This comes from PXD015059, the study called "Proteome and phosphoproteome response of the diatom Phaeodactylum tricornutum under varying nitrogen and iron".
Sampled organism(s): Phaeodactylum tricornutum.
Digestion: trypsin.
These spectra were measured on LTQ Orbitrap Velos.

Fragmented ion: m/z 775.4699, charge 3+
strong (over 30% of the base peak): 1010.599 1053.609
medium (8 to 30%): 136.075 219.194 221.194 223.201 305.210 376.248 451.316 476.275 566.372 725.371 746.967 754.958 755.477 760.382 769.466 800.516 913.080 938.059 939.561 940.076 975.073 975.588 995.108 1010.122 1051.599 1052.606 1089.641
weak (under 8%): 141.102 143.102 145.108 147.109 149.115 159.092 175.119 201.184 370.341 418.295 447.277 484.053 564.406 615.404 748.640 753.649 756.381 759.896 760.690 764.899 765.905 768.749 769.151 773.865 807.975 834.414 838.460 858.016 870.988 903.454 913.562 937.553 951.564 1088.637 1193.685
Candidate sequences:
#1 [iTRAQ8plex]-AAYDLILETFK[iTRAQ8plex]K[iTRAQ8plex] (very strong)
PTMs: an iTRAQ 8-plex tag on the N-terminus, an iTRAQ 8-plex tag on K11 and an iTRAQ 8-plex tag on K12 | Chemical formula: C88[13C]21H178N23[15N]3O28 | Protein match: GrpE protein homolog (PTTT1_LOCUS39085, A0A8J9X6S9) | Taxon: Phaeodactylum tricornutum | Precursor neutral mass: 2323.388 Da | Order taken from the database: L7-E8, T9-K11
What each peak is:
136.075: Y immonium
305.210: intact tag
376.248: b1+
451.316: y1+
566.372: y4++
725.371: b4+
769.466: precursor-H2O+++
800.516: y8++
838.460: b5+
858.016: y9++
937.553: b11++
938.059: b11++ isotope
939.561: y10++
951.564: b6+
975.073: y11++
1193.685: b8+